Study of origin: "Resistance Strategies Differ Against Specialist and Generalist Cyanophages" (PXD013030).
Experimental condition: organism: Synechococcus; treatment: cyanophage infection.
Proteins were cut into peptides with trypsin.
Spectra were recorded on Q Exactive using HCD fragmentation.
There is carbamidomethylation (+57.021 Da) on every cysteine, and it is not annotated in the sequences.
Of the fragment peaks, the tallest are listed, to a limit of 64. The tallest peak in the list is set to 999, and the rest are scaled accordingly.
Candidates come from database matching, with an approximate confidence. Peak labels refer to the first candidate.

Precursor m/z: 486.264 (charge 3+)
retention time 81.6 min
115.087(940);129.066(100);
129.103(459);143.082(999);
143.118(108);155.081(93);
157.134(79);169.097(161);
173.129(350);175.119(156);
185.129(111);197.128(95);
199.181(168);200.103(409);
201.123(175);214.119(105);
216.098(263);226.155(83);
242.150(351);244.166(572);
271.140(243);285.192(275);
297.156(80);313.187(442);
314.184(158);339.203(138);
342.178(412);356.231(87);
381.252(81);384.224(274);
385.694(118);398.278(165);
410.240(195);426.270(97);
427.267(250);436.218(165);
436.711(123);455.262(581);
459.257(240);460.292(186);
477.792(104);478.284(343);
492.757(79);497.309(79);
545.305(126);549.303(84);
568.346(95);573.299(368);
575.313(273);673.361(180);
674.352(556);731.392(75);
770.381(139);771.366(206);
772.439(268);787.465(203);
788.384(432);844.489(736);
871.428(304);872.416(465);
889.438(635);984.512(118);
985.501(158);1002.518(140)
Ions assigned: 115.087 -> a2, 129.066 -> internal AG, 129.103 -> y1-H2O, 143.082 -> b2, 157.134 -> internal AL-CO, 185.129 -> internal AL, 200.103 -> internal AAG, 214.119 -> b3, 216.098 -> internal TN, 226.155 -> y2-H2O, 242.150 -> internal GAL, 244.166 -> y2, 271.140 -> b4, 313.187 -> internal AGAL, 314.184 -> a5, 342.178 -> b5, 385.694 -> y7-H2O(2+), 427.267 -> a6, 436.218 -> y8-H2O(2+), 436.711 -> y8-NH3(2+), 455.262 -> b6, 459.257 -> y4, 492.757 -> y9-H2O(2+), 549.303 -> y10-H2O(2+), 568.346 -> b7, 573.299 -> y5, 674.352 -> y6, 770.381 -> y7-H2O, 771.366 -> y7-NH3, 788.384 -> y7, 871.428 -> y8-H2O, 872.416 -> y8-NH3, 889.438 -> y8, 984.512 -> y9-H2O, 985.501 -> y9-NH3, 1002.518 -> y9
First choice: AAAGALITNTNSQPK
Probability correct: 99%
Calculated monoisotopic mass: 1455.7682 Da; Intensity explained: 68%; Backbone bonds with an ion: 11 of 14; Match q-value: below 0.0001
Probably mixed in: KGLVDTALR, charge 2, m/z 486.80; its peaks: 175.119 -> y1, 398.278 -> b4, 460.292 -> y4, 575.313 -> y5, 787.465 -> y7, 844.489 -> y8